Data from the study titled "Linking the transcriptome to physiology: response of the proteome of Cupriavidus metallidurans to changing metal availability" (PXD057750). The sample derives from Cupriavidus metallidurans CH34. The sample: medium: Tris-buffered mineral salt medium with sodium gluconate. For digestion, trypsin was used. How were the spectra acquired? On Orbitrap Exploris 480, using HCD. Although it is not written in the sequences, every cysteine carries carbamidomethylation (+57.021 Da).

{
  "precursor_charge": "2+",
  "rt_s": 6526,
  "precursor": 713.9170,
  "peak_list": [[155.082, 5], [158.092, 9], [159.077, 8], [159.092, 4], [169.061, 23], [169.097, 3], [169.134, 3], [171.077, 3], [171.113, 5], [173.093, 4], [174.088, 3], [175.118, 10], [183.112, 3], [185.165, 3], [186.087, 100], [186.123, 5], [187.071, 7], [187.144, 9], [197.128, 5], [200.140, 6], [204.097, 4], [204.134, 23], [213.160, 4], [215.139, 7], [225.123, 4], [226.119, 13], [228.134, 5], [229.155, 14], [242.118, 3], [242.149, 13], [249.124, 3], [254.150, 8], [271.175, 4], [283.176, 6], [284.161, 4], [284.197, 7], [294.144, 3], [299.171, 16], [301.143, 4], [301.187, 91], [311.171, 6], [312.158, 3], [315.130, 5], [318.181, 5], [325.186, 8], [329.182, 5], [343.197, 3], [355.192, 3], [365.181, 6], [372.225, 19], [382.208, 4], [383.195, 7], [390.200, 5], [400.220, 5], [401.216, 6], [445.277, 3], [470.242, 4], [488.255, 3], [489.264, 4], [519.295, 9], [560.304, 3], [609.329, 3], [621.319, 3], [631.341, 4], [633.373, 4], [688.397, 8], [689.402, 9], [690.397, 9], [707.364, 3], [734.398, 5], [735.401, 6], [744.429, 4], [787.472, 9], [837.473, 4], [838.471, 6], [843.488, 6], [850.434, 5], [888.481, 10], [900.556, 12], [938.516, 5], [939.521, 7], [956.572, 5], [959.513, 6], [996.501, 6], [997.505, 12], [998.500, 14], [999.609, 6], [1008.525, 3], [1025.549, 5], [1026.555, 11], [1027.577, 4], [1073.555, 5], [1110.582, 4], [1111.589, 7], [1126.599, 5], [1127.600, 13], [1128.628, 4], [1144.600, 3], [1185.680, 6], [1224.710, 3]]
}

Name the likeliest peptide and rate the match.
{"LQSAAIVLAAVADGK": "very high"}

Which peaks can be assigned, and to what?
[(204.134, "y2"), (390.200, "y4"), (489.264, "y5"), (560.304, "y6"), (631.341, "y7"), (744.429, "y8"), (843.488, "y9"), (956.572, "y10"), (1185.680, "y13"), (242.149, "b2"), (329.182, "b3"), (400.220, "b4"), (186.123, "y2-H2O"), (225.123, "b2-NH3"), (311.171, "b3-H2O"), (312.158, "b3-NH3"), (382.208, "b4-H2O"), (383.195, "b4-NH3"), (301.187, "a3"), (284.197, "int AIV"), (343.197, "int SAAI")]
Further peaks fit a co-eluting peptide: ANLTSTFGIFAPGK, 2+, precursor 712.38. Ions: b2 186.087, b3 299.171, y4 372.225, y5 519.295, y7 689.402